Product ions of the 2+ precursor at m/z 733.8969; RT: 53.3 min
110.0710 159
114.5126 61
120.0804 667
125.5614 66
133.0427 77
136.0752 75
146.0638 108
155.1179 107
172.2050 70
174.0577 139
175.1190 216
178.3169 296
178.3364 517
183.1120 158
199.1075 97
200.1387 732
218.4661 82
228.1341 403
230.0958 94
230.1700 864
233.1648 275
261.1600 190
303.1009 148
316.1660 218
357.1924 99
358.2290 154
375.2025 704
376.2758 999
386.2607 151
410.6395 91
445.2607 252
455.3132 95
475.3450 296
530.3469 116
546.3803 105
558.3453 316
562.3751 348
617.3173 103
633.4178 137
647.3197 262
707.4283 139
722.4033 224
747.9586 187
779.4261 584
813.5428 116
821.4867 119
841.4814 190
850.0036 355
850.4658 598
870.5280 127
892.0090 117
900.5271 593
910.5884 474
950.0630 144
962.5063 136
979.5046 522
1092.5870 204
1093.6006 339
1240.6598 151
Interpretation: NLFIEAGC(+57.02)SVK(+229.16)
Conf.: 99%
Mods: carbamidomethylation on C8 and a TMT 6/10/11-plex tag on K11; Formula: C62[13C]4H108N15[15N]O19S; Monoisotopic mass: 1465.7802 Da; Precursor error: -0.6 ppm; Share of listed intensity explained: 51%; Bond coverage: 9 of 10; Protein: Polypyrimidine tract-binding protein 3 (PTBP3, O95758)
Explained peaks:
- 376.2758: y1
- 230.1700: tag ion
- 200.1387: a2
- 375.2025: b3
- 120.0804: F immonium
- 850.4658: y6
- 779.4261: y5
- 979.5046: y7
- 228.1341: b2
- 562.3751: y3
- 475.3450: y2
- 233.1648: internal LF-CO
- 722.4033: y4
- 1092.5870: y8
- 261.1600: internal LF
- 357.1924: b3-H2O
- 133.0427: C(cam) immonium

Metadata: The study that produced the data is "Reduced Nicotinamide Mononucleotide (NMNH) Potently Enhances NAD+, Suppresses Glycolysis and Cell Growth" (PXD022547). Sample source (organism): Homo sapiens. Enzyme used for proteolysis: trypsin. Setup: Orbitrap Fusion Lumos, HCD.